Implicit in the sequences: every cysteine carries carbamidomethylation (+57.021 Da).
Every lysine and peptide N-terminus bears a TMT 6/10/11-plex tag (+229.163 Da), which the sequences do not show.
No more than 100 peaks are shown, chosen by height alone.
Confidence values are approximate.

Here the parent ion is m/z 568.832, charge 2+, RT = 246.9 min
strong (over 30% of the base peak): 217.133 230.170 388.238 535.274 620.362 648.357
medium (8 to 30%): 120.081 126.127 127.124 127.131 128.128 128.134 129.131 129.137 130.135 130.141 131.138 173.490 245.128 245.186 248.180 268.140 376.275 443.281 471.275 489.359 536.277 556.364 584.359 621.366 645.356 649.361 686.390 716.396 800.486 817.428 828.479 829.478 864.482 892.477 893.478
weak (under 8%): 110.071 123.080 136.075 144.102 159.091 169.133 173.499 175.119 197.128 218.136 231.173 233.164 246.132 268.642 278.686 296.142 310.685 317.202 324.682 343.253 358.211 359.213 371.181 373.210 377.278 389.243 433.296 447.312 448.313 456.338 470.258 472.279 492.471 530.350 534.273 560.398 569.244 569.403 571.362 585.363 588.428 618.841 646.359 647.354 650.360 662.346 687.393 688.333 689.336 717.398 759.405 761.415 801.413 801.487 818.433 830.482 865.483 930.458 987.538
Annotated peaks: 245.186: y(2) | 317.202: b(1) | 388.238: b(2) | 535.274: b(3) | 648.357: b(4) | 892.477: b(6) | 471.275: b(3)-CH4SO | 584.359: b(4)-CH4SO | 828.479: b(6)-CH4SO | 620.362: a(4) | 864.482: a(6) | 358.211: int. IPF | 120.081: immonium F | 230.170: intact tag | 126.127: reporter ion | 127.124: reporter ion | 127.131: reporter ion | 128.128: reporter ion | 128.134: reporter ion | 129.131: reporter ion | 129.137: reporter ion | 130.135: reporter ion | 130.141: reporter ion | 131.138: reporter ion | 231.173: intact tag isotope | 389.243: b(2) isotope | 472.279: b(3)-CH4SO isotope | 536.277: b(3) isotope | 585.363: b(4)-CH4SO isotope | 621.366: a(4) isotope | 649.361: b(4) isotope | 650.360: b(4) 2nd isotope | 829.478: b(6)-CH4SO isotope | 830.482: b(6)-CH4SO 2nd isotope | 865.483: a(6) isotope | 893.478: b(6) isotope
Proposed peptide: SAM[Oxidation]IPFIL - fairly high
Modified residues: oxidation on M3 | Chemical formula: C51[13C]4H90N9[15N]O13S | Intensity explained: 60% | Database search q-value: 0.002 | Precursor neutral mass: 1135.649 Da | Order taken from the database: P5-F6

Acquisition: Origin (species): Sus scrofa domesticus. Myocardial proteins were digested with trypsin on 30K filters and labelled with TMT10plex. Peptides were separated on a 50 cm C18 nano-column with a 300 min gradient and analysed on an Orbitrap Fusion by DDA with HCD fragmentation. The sample: strain: Large White; material: myocardial tissue. Protease: trypsin. Fragmentation was carried out by HCD, with Orbitrap Fusion as the instrument.